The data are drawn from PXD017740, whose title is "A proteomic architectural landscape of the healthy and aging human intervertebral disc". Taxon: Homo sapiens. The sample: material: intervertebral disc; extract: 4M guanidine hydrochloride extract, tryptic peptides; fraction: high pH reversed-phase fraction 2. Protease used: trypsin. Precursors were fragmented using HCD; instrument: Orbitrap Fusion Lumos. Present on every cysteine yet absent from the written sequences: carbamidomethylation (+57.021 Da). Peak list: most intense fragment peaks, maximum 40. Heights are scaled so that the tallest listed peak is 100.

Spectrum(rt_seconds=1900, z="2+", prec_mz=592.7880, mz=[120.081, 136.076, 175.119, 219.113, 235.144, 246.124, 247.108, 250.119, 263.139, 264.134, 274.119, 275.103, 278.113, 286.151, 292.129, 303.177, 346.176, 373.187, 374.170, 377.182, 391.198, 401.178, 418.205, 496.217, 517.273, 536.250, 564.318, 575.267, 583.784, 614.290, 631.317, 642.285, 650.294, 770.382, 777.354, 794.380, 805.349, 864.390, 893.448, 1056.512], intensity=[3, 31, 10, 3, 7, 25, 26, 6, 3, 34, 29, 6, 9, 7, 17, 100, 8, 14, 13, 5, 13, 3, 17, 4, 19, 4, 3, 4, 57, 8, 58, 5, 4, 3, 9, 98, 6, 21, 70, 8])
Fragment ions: [(175.119, "y1"), (303.177, "y2"), (418.205, "y3"), (517.273, "y4"), (631.317, "y5"), (794.380, "y6"), (893.448, "y7"), (1056.512, "y8"), (292.129, "b2"), (391.198, "b3"), (286.151, "y2-NH3"), (401.178, "y3-NH3"), (614.290, "y5-NH3"), (777.354, "y6-NH3"), (274.119, "b2-H2O"), (275.103, "b2-NH3"), (373.187, "b3-H2O"), (374.170, "b3-NH3"), (536.250, "b4-H2O"), (650.294, "b5-H2O"), (864.390, "b7-H2O"), (264.134, "a2"), (583.784, "parent-H2O++"), (235.144, "int YV-CO"), (250.119, "int YN-CO"), (263.139, "int YV"), (278.113, "int YN"), (377.182, "int VYN"), (136.076, "immonium Y")]
Ranking:
1. QYVYNVDQR 99%
PTMs: none; Calculated monoisotopic mass: 1183.5622 Da; Cleavages seen: 8 of 8; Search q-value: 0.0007; From protein: Thrombospondin-1 (THBS1, P07996); Peptide ends: one end was not made by the enzyme